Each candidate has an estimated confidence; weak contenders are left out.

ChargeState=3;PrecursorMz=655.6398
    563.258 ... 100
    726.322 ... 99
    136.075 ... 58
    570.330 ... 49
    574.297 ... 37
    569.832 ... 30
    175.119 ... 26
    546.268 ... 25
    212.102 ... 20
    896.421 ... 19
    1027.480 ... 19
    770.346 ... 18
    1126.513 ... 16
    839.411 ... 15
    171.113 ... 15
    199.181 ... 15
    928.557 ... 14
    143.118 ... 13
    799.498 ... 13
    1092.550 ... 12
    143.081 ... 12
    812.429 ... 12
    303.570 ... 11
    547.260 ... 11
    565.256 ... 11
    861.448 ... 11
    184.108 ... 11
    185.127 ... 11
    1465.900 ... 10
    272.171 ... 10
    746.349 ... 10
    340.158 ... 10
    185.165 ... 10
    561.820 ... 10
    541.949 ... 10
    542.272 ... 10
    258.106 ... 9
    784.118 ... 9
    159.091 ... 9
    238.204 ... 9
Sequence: YKTPDFESTGLYGAM[Dioxidation]PR
Probability: 40%
Marked peaks: 563.258 -> y5, 726.322 -> y6, 136.075 -> Y immonium, 175.119 -> y1, 896.421 -> y8, 1126.513 -> b10, 839.411 -> y7, 171.113 -> internal GL, 143.118 -> internal GL-CO, 272.171 -> y2

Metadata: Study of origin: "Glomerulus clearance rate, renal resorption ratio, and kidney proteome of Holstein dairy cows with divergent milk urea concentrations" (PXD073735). The sample material stems from Bos taurus. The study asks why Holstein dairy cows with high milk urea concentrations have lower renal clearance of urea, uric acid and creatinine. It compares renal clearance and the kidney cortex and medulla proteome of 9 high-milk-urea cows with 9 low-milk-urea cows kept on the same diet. Experimental condition: strain: German Holstein; material: kidney cortex and medulla; medium: total mixed ration, 15% crude protein. Protease for the digest: trypsin. Which instrument? Q Exactive HF.